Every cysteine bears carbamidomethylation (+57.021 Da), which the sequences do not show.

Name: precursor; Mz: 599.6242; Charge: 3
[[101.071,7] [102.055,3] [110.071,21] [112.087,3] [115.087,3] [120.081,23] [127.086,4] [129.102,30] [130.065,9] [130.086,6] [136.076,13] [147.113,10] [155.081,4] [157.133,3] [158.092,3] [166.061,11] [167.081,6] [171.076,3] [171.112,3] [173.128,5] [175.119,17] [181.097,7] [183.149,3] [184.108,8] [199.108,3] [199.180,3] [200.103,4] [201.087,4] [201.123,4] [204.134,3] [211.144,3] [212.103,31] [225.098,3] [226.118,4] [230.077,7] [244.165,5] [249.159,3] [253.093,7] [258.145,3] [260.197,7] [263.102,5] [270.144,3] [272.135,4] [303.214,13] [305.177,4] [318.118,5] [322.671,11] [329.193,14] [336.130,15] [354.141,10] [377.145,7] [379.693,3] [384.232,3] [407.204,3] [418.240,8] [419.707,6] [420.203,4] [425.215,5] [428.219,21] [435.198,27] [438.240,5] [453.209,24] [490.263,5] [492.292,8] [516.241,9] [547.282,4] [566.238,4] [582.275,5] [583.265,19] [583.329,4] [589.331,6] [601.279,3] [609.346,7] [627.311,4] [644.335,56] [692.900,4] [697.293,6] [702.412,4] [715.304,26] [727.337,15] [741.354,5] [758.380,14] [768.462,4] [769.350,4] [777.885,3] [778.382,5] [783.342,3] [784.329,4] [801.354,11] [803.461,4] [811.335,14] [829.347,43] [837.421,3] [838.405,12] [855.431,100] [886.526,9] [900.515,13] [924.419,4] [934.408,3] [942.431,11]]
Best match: [Formyl]-HSTVFDNLPNPEDRK, probability 0.85
Modifications: formylation on the N-terminus | Elemental formula: C77H117N23O27 | Calculated monoisotopic mass: 1795.8489 Da | Precursor error: +1.0 ppm | Matched intensity: 68% | Cleavages seen: 13 of 14 | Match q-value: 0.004 | From protein: Serotransferrin (TF, Q29443) | Organism: Bos taurus
Explained peaks:
* 102.055 = imm(E)
* 110.071 = imm(H)
* 112.087 = imm(R-NH3)
* 120.081 = imm(F)
* 129.102 = y1-H2O
* 130.086 = y1-NH3
* 147.113 = y1
* 166.061 = b1
* 173.128 = int. TV-CO
* 183.149 = int. LP-CO
* 184.108 = int. PN-CO
* 201.123 = int. TV
* 211.144 = int. LP
* 212.103 = int. PN
* 225.098 = a2
* 230.077 = int. DN
* 253.093 = b2
* 263.102 = int. FD
* 272.135 = int. DR
* 303.214 = y2
* 322.671 = y5²⁺
* 336.130 = b3-H2O
* 354.141 = b3
* 377.145 = int. FDN
* 379.693 = y6²⁺
* 418.240 = y3
* 419.707 = y7-NH3²⁺
* 425.215 = a4
* 428.219 = y7²⁺
* 435.198 = b4-H2O
* 453.209 = b4
* 547.282 = y4
* 627.311 = y5-NH3
* 644.335 = y5
* 697.293 = b6-H2O
* 715.304 = b6
* 741.354 = y6-NH3
* 758.380 = y6
* 801.354 = a7
* 811.335 = b7-H2O
* 829.347 = b7
* 837.421 = y7-H2O
* 838.405 = y7-NH3
* 855.431 = y7
* 924.419 = b8-H2O
* 942.431 = b8

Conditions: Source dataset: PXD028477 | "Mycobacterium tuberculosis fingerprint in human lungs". Species listed for the study: Homo sapiens and Mycobacterium tuberculosis H37Rv. Experimental condition: material: exhaled breath condensate; extract: total protein, trypsin digest. The digestion used trypsin. Source instrument: Q Exactive HF-X.